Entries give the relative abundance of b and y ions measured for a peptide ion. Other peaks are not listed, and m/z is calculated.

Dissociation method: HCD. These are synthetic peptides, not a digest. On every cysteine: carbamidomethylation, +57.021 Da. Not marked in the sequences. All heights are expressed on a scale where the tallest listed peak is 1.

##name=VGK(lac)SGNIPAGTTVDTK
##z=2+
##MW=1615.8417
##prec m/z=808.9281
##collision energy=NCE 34
#m/z	Relative intensity	annotation
147.113	0.04	y1+
157.097	0.02	b2+
248.160	0.07	y2+
357.213	0.22	b3+
363.187	0.08	y3+
444.245	0.04	b4+
462.256	0.03	y4+
501.267	0.03	b5+
563.304	0.09	y5+
615.310	0.06	b6+
664.351	0.04	y6+
721.373	0.07	y7+
728.394	0.09	b7+
792.410	0.05	y8+
889.463	1.00	y9+
1002.547	0.10	y10+
1116.589	0.04	y11+
1173.611	0.10	y12+
1260.643	0.16	y13+
$$$$

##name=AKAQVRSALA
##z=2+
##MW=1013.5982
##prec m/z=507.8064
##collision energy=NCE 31
#m/z	Relative intensity	annotation
200.139	0.27	b2+
203.139	0.07	y2+
271.176	0.05	b3+
371.222	0.02	b7++
399.235	0.02	b4+
406.741	0.14	b8++
463.283	0.32	b9++
472.288	0.30	y9++
498.303	0.01	b5+
517.309	0.08	y5+
616.378	0.13	y6+
654.405	0.02	b6+
741.437	0.01	b7+
744.436	0.25	y7+
812.474	0.09	b8+
815.473	1.00	y8+
925.558	0.01	b9+
943.568	0.01	y9+
$$$$

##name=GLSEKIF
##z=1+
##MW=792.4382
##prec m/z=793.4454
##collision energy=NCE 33
#m/z	Relative intensity	annotation
171.113	0.22	b2+
258.145	0.47	b3+
279.170	0.04	y2+
387.187	0.29	b4+
407.265	0.21	y3+
515.282	0.23	b5+
536.308	0.06	y4+
628.366	1.00	b6+
$$$$

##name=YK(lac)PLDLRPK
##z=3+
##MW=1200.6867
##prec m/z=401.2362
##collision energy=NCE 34
#m/z	Relative intensity	annotation
147.113	0.28	y1+
244.166	0.21	y2+
257.179	0.26	y4++
314.692	0.01	y5++
364.187	0.36	b2+
371.235	0.03	y6++
400.267	0.24	y3+
419.761	0.21	y7++
461.239	0.08	b3+
513.351	1.00	y4+
519.819	0.02	y8++
574.324	0.02	b4+
628.378	0.86	y5+
741.462	0.63	y6+
838.515	0.13	y7+
$$$$

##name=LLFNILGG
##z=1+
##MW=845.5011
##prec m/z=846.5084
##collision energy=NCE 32
#m/z	Relative intensity	annotation
227.175	0.52	b2+
246.145	0.07	y3+
359.229	0.02	y4+
374.244	0.22	b3+
473.272	0.02	y5+
488.287	1.00	b4+
601.371	0.51	b5+
714.455	0.08	b6+
771.476	0.02	b7+
$$$$

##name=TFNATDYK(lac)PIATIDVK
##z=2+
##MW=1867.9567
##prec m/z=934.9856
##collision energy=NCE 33
#m/z	Relative intensity	annotation
147.113	0.21	y1+
246.181	0.26	y2+
249.123	0.37	b2+
361.208	0.18	y3+
363.166	0.27	b3+
434.203	0.17	b4+
474.292	0.12	y4+
535.251	0.04	b5+
575.340	0.22	y5+
646.377	0.28	y6+
650.278	0.05	b6+
759.461	0.04	y7+
813.341	0.03	b7+
856.514	1.00	y8+
1056.630	0.20	y9+
1219.693	0.11	y10+
1334.720	0.10	y11+
1435.768	0.11	y12+
$$$$

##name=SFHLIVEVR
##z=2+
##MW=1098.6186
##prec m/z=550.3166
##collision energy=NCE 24
#m/z	Relative intensity	annotation
175.119	0.03	y1+
235.108	0.02	b2+
274.187	0.22	y2+
372.167	0.37	b3+
403.230	0.06	y3+
433.266	1.00	y7++
485.251	0.25	b4+
502.298	0.20	y4+
506.801	0.03	y8++
598.335	0.11	b5+
615.382	0.39	y5+
697.403	0.05	b6+
728.466	0.43	y6+
826.446	0.11	b7+
865.525	0.11	y7+
$$$$

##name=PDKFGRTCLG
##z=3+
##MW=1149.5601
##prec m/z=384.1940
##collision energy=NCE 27
#m/z	Relative intensity	annotation
189.123	0.07	y2+
213.087	0.14	b2+
341.182	0.05	b3+
351.190	0.03	b6++
401.714	0.06	b7++
469.747	0.04	y8++
481.729	1.00	b8++
488.250	0.05	b4+
527.261	0.13	y9++
538.271	0.11	b9++
663.324	0.06	y6+
810.393	0.09	y7+
962.451	0.01	b8+
$$$$